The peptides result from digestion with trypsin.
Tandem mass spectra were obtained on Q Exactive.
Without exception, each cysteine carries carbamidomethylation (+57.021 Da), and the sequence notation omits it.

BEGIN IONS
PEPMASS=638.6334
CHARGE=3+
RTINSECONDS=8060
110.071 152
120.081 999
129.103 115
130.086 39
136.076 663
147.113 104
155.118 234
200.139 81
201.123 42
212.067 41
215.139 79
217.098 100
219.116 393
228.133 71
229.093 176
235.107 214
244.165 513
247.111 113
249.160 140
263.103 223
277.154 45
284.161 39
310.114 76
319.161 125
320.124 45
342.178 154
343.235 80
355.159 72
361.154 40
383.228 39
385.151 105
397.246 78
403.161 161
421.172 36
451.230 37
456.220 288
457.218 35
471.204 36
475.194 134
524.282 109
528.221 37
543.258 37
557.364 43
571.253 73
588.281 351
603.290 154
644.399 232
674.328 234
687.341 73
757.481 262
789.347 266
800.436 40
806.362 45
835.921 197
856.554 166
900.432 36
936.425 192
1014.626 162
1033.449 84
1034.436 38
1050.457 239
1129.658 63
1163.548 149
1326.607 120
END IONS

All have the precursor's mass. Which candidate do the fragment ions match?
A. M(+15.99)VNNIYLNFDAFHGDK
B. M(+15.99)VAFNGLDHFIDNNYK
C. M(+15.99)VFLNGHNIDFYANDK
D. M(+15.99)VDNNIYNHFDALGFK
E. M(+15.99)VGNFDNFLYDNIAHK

Choice A (M(+15.99)VNNIYLNFDAFHGDK). b and y ions that find a matching peak: 14 for A, 3 for B, 2 for C, 2 for D and 2 for E.

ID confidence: almost certain
Peaks accounted for:
  110.07 immonium H
  120.08 immonium F
  129.10 y1-18
  130.09 y1-17
  136.08 immonium Y
  147.11 y1
  200.14 internal NI-28
  219.12 a2
  228.13 internal NI
  229.09 internal NN
  235.11 internal FD-28
  247.11 b2
  249.16 internal IY-28
  263.10 internal FD
  277.15 internal IY
  310.11 internal HGD
  319.16 y3
  342.18 internal NNI
  361.15 b3
  456.22 y4
  475.19 b4
  524.28 b5-64
  571.25 b5-17
  588.28 b5
  603.29 y5
  674.33 y6
  687.34 b6-64
  789.35 y7
  800.44 b7-64
  936.43 y8
  1033.45 y9-17
  1050.46 y9
  1163.55 y10
  1326.61 y11